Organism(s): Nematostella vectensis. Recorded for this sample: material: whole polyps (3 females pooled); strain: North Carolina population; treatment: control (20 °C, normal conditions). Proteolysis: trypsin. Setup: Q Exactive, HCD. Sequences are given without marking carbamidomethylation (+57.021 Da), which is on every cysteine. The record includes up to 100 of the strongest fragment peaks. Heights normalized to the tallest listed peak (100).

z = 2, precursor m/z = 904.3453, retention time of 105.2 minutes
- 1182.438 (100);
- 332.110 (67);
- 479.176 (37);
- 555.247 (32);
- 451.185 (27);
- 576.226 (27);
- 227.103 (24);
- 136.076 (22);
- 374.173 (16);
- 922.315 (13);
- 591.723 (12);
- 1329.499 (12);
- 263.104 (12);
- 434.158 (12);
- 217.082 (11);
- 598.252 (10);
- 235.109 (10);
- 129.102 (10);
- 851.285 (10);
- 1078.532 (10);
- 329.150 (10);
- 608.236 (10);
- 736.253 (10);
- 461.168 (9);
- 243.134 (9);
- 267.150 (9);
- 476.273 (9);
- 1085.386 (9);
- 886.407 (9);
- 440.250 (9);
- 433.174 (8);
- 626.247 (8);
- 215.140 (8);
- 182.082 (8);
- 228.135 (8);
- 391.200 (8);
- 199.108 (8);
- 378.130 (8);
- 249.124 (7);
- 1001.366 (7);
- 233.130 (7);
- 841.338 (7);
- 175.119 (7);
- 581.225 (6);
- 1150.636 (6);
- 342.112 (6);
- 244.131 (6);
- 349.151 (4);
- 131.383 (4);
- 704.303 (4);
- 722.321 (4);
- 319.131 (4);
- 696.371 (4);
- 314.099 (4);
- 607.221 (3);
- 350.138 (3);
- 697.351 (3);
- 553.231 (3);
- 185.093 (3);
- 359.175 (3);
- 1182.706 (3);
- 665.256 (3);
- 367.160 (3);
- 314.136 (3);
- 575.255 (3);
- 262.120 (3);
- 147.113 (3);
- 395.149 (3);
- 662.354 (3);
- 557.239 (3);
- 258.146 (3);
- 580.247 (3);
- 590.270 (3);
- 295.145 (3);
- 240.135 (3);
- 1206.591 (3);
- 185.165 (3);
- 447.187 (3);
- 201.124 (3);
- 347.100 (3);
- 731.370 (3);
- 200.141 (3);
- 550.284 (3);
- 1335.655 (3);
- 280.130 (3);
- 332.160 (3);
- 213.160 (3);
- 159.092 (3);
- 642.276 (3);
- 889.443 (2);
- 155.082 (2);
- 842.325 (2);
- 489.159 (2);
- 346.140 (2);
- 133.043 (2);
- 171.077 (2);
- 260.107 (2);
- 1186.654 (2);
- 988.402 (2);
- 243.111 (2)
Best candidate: TDDFFPYADCPHCY
Confidence in the match: confident
Modified residues: only the fixed ones
Molecular formula: C81H102N18O26S2
Theoretical neutral mass: 1806.6654 Da
Error: +5.9 ppm
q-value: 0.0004
Source protein: Alpha-mannosidase (NEMVEDRAFT_v1g244860, A7SFA1)
Location: 348-361
Species: Nematostella vectensis
Neutral mass: 1806.676 Da
Peptide ends: one end was not made by the enzyme
Residues the ladder does not order: T1-D2
Peak assignments:
- 182.082: y1 +Y
- 342.112: y2 +C
- 576.226: y4 +PH
- 736.253: y5 +C
- 851.285: y6 +D
- 922.315: y7 +A
- 1085.386: y8 +Y
- 1182.438: y9 +P
- 591.723: y9^2+
- 665.256: y10^2+ +F
- 217.082: b2 +TD
- 332.110: b3 +D
- 479.176: b4 +F
- 626.247: b5 +F
- 1329.499: b11
- 314.099: b3-H2O
- 461.168: b4-H2O
- 608.236: b5-H2O
- 451.185: a4
- 598.252: a5
- 235.109: internal YA
- 263.104: internal DF
- 267.150: internal FF-CO
- 295.145: internal FF
- 332.160: internal PYA
- 347.100: internal ADC
- 350.138: internal YAD
- 378.130: internal DDF
- 395.149: internal CPH
- 447.187: internal PYAD
- 607.221: internal PYADC
- 133.043: immonium C(cam)
- 136.076: immonium Y